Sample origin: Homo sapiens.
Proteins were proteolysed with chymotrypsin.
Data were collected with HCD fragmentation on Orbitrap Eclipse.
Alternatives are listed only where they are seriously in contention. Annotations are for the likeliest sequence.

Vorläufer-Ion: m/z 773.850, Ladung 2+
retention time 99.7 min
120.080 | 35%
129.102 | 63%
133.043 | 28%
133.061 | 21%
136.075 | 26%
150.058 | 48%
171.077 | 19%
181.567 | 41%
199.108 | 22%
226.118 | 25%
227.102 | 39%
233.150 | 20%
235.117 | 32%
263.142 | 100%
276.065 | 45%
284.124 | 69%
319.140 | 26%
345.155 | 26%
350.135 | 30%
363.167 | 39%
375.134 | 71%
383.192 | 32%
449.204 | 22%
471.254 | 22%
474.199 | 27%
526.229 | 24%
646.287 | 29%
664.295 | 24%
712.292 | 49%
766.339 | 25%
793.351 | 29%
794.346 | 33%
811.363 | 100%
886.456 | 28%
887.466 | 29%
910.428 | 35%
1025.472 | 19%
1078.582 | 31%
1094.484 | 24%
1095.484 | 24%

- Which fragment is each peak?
  150.058: y1 +M
263.142: y2 +I
363.167: b3 +FSQ
526.229: b4 +Y
712.292: b6 +GE
811.363: b7 +V
910.428: b8 +V
345.155: b3-H2O
793.351: b7-H2O
350.135: internal YGE
375.134: internal VDC[+57.0215]
449.204: internal YGEV
474.199: internal VVDC[+57.0215]
120.080: imm F
133.043: imm C(cam)
136.075: imm Y

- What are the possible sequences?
  FSQYGEVVDC[+57.0215]VIM
Estimated confidence: very strong